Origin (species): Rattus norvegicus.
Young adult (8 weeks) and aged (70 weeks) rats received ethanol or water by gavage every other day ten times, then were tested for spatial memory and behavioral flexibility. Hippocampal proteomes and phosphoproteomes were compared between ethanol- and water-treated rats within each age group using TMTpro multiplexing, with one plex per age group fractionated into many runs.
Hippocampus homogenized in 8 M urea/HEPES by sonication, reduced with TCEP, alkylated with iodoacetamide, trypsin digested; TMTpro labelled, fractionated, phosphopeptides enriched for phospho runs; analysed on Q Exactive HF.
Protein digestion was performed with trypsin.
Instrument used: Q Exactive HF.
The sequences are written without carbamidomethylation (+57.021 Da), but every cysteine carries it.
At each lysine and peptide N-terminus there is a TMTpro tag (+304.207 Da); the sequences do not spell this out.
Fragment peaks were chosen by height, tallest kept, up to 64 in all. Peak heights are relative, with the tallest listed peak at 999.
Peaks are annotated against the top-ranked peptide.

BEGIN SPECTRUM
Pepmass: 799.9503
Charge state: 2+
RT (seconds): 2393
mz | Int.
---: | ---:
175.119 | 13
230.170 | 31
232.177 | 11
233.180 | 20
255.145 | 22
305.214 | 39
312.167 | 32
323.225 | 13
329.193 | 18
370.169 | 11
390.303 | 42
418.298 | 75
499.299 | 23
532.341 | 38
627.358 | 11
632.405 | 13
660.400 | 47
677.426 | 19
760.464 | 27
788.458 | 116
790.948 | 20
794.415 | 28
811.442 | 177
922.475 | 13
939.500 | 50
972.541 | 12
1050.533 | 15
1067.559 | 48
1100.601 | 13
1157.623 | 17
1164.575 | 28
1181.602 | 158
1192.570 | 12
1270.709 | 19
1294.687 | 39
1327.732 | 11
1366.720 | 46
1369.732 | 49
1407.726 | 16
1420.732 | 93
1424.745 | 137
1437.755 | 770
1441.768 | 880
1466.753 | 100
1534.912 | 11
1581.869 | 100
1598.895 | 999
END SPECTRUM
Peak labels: y1 at 175.119; y2-NH3 at 255.145; intact tag at 305.214; y3-NH3 at 312.167; y3 at 329.193; internal PSQG at 370.169; a1 at 390.303; b1 at 418.298; y5 at 499.299; b2 at 532.341; y6 at 627.358; a3 at 632.405; b3 at 660.400; a4 at 760.464; b4 at 788.458; parent-H2O++ at 790.948; y8-NH3 at 794.415; y8 at 811.442; y9-NH3 at 922.475; y9 at 939.500; b6 at 972.541; y10-NH3 at 1050.533; y10 at 1067.559; b7 at 1100.601; b8 at 1157.623; y11-NH3 at 1164.575; y11 at 1181.602; b9 at 1270.709; b10 at 1327.732; parent at 1598.895
Possible identities:
#1 LNQQPSQGLGPR (99%)
Modifications: only the fixed ones; Formula: C62[13C]7H116N20[15N]2O21; Mass error: -0.0 ppm; Neutral mass: 1597.886 Da; Order not fixed by the main ion series: P5-S6